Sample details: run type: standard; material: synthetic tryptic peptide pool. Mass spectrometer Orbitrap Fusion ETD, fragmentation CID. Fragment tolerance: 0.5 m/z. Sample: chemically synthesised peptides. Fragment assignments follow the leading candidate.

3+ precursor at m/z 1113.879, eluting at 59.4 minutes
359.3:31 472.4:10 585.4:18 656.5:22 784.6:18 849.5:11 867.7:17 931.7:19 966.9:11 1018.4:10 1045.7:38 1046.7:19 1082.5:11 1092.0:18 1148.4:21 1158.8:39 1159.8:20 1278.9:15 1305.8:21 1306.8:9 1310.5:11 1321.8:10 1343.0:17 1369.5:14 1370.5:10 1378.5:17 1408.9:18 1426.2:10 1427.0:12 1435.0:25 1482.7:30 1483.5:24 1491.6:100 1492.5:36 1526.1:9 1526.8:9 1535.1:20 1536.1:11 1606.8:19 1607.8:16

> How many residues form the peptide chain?
Its length is 29 residues.

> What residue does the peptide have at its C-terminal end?
R, arginine.

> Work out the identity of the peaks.
y_3 at 359.3, y_4 at 472.4, y_5 at 585.4, y_6 at 656.5, y_7 at 784.6, b_7 at 849.5, y_15^2 at 867.7, y_8 at 931.7, b_17^2 at 966.9, y_18^2 at 1018.4, y_9 at 1045.7, y_9+i at 1046.7, b_19-H2O^2 or y_19-H2O^2 at 1082.5, y_20^2 or b_20^2 at 1148.4, y_10 at 1158.8, y_10+i at 1159.8, b_22^2 at 1278.9, b_11 at 1305.8, b_11+i at 1306.8, y_23^2 at 1310.5, y_11 at 1321.8, b_23^2 at 1343.0, b_24^2 at 1378.5, y_12 at 1408.9, b_25^2 at 1435.0, b_26^2 at 1491.6, b_27-H2O^2 at 1526.1, b_27^2 at 1535.1, b_14 at 1606.8, b_14+i at 1607.8

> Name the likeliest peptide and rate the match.
SEEC(cam)SQKPVLFGEDPLDSYLNFQALISPR
Chance of being right: 99%